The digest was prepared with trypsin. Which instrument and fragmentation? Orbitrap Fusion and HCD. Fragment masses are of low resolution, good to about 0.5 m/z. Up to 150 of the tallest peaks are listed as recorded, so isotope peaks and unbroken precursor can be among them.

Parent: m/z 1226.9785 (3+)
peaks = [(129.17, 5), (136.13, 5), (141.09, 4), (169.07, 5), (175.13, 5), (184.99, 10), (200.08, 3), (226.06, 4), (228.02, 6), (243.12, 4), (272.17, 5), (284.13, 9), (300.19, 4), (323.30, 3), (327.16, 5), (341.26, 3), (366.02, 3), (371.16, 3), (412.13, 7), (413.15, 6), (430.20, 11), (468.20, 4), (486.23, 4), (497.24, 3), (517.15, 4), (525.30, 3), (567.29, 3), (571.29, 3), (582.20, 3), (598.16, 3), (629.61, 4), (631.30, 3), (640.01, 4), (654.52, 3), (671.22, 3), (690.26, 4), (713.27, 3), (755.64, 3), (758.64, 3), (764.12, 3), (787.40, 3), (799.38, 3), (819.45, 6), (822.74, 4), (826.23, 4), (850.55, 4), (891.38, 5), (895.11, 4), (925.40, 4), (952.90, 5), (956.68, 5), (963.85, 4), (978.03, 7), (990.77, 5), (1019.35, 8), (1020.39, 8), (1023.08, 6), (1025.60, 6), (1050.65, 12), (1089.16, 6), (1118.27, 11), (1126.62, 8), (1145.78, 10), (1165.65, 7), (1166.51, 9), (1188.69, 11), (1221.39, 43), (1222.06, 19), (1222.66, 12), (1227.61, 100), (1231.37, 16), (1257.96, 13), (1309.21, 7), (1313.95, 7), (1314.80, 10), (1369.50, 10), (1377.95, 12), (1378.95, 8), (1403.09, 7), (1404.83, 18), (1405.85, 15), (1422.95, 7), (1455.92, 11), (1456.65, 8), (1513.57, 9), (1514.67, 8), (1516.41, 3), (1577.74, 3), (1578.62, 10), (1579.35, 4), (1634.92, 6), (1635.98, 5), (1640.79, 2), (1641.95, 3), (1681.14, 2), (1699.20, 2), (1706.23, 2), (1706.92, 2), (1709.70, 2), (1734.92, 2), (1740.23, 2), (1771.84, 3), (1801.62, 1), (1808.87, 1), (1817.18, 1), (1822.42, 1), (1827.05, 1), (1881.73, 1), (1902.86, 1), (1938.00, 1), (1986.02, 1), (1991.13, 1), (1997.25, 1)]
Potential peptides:
* AIVQLEDGVQISSGDTLARIPQESGGTKDITGGLPR (confidence 0.90)
Chemical formula: C156H264N46O56
Calculated mass: 3677.9224 Da
Precursor mass error: -2.4 ppm
Share of listed intensity explained: 17%
Bonds covered: 16 of 35
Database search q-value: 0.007
Assigned peaks:
175.13 y1+
184.99 b2+
272.17 y2+
284.13 b3+
412.13 b4+
497.24 a5+
525.30 b5+
582.20 y6-H2O+
654.52 b6+
713.27 y7+
758.64 y15++
826.23 b8+
925.40 b9+
956.68 y9+
1165.65 y34+++
1166.51 b11+
1313.95 y26++
1377.95 y27++
1455.92 y29++
1513.57 y30++
1577.74 y31++
1709.70 b17-NH3+
1881.73 y18+